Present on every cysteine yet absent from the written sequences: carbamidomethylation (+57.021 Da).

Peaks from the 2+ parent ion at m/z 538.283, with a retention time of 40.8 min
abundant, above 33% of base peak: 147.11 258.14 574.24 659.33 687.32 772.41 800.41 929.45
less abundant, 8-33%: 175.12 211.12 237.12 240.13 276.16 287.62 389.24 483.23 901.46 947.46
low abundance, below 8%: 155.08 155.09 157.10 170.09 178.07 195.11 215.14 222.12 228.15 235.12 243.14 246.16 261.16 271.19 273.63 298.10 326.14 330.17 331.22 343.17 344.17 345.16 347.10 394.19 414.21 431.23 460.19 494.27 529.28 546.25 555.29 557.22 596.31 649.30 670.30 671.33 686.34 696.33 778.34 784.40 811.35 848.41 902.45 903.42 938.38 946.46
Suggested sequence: ARDACIIEK
Confidence: secure
Modified residues: only the fixed ones | Elemental formula: C44H78N14O15S | Monoisotopic mass: 1074.5492 Da | Share of listed intensity explained: 81% | Bonds covered: 7 of 8 | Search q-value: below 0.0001 | Source protein: Cytochrome c oxidase copper chaperone (COX17, Q14061) | Species: Homo sapiens | Observed mass: 1074.551 Da
Ion assignments: y1 147.11, y2 276.16, y3 389.24, y7 848.41, b2 228.15, b3 343.17, b4 414.21, b5 574.24, b5++ 287.62, b6 687.32, b6++ 344.17, b7 800.41, b8 929.45, y2-H2O 258.14, b2-NH3 211.12, b3-NH3 326.14, b5-NH3 557.22, b6-NH3 670.30, a5 546.25, a6 659.33, a7 772.41, a8 901.46, precursor-H2O++ 529.28, int. IE-CO 215.14, int. IE 243.14, int. ACI 345.16, int. DAC 347.10

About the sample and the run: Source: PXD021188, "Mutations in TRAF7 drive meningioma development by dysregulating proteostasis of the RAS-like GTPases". Derived from Homo sapiens. The sample: material: primary meningeal cells; extract: tryptic digest, total proteome. The proteins had been digested by trypsin. Tandem mass spectra were obtained on Q Exactive HF.